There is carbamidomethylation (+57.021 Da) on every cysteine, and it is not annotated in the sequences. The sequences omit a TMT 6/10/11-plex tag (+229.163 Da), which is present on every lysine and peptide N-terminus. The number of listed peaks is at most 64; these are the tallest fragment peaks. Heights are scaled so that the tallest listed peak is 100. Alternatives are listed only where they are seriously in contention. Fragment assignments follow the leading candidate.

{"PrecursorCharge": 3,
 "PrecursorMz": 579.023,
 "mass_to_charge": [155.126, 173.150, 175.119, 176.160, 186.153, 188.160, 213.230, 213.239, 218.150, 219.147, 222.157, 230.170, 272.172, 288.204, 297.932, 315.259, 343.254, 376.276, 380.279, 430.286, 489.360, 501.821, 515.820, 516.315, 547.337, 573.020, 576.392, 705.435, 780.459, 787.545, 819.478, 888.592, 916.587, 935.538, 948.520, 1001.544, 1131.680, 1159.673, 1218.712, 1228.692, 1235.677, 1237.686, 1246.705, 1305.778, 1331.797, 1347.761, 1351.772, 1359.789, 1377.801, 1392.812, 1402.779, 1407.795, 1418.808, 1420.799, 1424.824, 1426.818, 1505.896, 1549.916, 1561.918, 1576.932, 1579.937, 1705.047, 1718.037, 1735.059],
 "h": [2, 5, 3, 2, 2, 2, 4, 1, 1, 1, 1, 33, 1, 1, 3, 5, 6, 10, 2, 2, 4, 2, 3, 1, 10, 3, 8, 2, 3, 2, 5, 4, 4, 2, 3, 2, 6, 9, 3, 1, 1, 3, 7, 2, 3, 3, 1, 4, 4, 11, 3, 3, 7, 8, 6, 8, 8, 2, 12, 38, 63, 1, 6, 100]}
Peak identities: 376.28 y1 | 489.36 y2 | 576.39 y3 | 705.44 y4 | 819.48 y5 | 948.52 y6 | 1305.78 y7 | 1392.81 y8 | 343.25 b1 | 430.29 b2 | 787.55 b3 | 916.59 b4 | 515.82 b5(2+) | 1159.67 b6 | 1246.71 b7 | 1359.79 b8 | 1228.69 b7-H2O | 315.26 a1 | 888.59 a4 | 1131.68 a6 | 1218.71 a7 | 1331.80 a8 | 573.02 prec-H2O(3+) | 1735.06 prec | 230.17 whole tag
Ranking: {"LSKENESLK": "99%"}
Theoretical neutral mass: 1734.0496 Da
Bonds covered: 8 of 8
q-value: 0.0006
Organism: Homo sapiens
Precursor neutral mass: 1734.047 Da

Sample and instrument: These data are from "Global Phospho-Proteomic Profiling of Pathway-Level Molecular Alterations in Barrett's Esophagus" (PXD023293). Sample organism: Homo sapiens. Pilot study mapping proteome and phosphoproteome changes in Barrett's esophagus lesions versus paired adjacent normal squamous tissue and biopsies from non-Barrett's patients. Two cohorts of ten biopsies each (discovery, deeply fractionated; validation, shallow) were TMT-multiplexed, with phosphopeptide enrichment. Conditions of this sample: material: esophageal biopsy; multiplexed: Barrett's esophagus, paired adjacent normal and non-Barrett's control biopsies. Protein cleavage by trypsin. The experiment used Q Exactive HF-X as its mass spectrometer. Note that fragments of known charge are reported as if singly charged.